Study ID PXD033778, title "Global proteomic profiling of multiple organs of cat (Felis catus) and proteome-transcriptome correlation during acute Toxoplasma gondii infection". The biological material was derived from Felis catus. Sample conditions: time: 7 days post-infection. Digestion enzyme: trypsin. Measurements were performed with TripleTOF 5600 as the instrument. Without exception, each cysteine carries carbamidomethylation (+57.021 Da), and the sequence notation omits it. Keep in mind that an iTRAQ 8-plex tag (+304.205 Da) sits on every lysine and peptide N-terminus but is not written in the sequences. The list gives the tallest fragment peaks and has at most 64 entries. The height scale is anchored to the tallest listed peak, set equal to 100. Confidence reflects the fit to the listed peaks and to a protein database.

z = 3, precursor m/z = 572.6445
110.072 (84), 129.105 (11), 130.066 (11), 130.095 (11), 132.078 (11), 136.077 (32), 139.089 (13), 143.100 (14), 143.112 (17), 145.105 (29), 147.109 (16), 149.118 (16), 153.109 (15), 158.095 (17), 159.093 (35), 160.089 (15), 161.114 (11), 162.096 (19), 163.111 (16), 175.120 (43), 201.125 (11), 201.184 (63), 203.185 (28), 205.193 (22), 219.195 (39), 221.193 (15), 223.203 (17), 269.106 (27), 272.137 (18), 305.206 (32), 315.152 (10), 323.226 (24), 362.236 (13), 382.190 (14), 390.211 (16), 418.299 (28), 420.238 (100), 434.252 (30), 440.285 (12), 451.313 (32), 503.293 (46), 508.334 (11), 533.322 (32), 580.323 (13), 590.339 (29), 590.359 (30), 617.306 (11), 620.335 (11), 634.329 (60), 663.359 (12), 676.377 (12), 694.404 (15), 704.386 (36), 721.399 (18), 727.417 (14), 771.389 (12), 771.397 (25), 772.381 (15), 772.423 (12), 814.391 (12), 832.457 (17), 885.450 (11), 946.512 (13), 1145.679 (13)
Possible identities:
  DIGNQLHMLTNR	firm, 99%
Molecular formula: C65[13C]7H122N23[15N]O22S
Mass error: +1.5 ppm
Source protein: Transformation/transcription domain associated protein (TRRAP, A0ABI7WBC1)
Organism: Felis catus
Precursor neutral mass: 1714.912 Da
Stretches of unproven order: T10-N11
Annotated peaks: {"b1": 420.238, "imm(H)": 110.072, "y5": 634.329, "y4": 503.293, "y1": 175.120, "b4": 704.386, "b2": 533.322, "b3": 590.339, "b11++": 771.397, "y2-NH3": 272.137, "y1-NH3": 158.095, "b5": 832.457, "y3": 390.211, "int LHM": 382.190, "y6": 771.389, "y5-NH3": 617.306}